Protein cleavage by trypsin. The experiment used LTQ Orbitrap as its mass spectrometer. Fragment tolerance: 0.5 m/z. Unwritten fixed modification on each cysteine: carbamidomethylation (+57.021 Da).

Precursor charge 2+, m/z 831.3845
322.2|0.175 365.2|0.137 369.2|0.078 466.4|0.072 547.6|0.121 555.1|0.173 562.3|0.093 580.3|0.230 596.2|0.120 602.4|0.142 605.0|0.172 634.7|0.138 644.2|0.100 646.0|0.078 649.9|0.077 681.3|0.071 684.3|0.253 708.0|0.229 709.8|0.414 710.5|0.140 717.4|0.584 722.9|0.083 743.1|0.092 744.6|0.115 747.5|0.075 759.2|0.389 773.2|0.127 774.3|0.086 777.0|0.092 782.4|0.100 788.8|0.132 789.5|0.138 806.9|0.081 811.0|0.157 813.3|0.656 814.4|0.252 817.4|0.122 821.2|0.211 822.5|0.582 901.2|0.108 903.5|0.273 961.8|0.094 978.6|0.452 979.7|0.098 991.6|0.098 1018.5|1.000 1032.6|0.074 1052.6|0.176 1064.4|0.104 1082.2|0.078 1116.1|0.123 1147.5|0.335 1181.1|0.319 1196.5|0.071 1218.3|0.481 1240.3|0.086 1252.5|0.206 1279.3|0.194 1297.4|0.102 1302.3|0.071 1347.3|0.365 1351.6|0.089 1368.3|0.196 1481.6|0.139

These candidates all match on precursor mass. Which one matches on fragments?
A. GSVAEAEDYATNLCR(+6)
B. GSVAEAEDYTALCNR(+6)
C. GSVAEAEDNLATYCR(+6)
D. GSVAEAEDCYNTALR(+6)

D = GSVAEAEDCYNTALR(+6). Matches among the b and y ions: 9 for A, 9 for B, 11 for C and 17 for D.

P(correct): 0.99
Explained peaks:
365.2  y(3)
466.4  y(4)
562.3  y(5)-H2O
580.3  y(5)
644.2  b(7)
709.8  y(12)^2+
743.1  y(6)
759.2  b(8)
822.5  precursor-H2O^2+
901.2  b(9)-H2O
903.5  y(7)
1018.5  y(8)
1064.4  b(10)-H2O
1082.2  b(10)
1147.5  y(9)
1196.5  b(11)
1218.3  y(10)
1279.3  b(12)-H2O
1297.4  b(12)
1347.3  y(11)
1368.3  b(13)
1481.6  b(14)